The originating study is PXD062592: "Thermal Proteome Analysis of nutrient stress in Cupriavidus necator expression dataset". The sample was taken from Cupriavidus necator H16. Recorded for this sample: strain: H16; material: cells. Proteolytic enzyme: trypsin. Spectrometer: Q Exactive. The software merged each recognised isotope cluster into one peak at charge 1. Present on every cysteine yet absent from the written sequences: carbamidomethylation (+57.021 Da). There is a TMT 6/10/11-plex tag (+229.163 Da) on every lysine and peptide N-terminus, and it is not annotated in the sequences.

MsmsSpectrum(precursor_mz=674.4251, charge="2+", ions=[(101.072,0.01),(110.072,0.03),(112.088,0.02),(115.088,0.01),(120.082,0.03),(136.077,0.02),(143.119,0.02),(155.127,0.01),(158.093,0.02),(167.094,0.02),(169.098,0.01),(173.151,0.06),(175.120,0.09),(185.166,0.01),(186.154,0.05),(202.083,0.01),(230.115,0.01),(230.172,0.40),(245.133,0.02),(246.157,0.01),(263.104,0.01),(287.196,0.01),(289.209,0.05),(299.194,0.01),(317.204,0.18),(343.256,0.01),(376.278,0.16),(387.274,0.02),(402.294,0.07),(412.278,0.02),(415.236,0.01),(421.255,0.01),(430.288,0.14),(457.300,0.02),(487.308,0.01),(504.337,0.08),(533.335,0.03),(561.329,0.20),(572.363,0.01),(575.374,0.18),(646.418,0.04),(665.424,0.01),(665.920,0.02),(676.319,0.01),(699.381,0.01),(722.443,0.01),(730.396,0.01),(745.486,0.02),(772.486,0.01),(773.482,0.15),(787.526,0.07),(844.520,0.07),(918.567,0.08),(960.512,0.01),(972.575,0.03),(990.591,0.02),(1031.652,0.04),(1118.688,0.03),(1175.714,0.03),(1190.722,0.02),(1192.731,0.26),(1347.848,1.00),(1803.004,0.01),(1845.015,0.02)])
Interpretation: SIMLVAQK - 99%
Elemental formula: C55[13C]8H112N12[15N]2O15S; Error: -0.4 ppm; Share of listed intensity explained: 74%; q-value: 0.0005; Protein match: Lon protease (lon, Q0KBK2); Species: Cupriavidus necator; Measured neutral mass: 1346.836 Da; Residues whose order the peaks leave open: L4-V5
Ions assigned:
- y1, 376.278
- y2, 504.337
- y3, 575.374
- y5, 787.526
- y6, 918.567
- y7, 1031.652
- b1, 317.204
- b2, 430.288
- b3, 561.329
- b5, 773.482
- b6, 844.520
- b7, 972.575
- y2-NH3, 487.308
- b2-H2O, 412.278
- a1, 289.209
- a2, 402.294
- a3, 533.335
- a5, 745.486
- prec-H2O^2, 665.424
- prec-NH3^2, 665.920
- prec, 1347.848
- int MLVA, 415.236
- imm(Q), 101.072
- cleaved tag, 230.172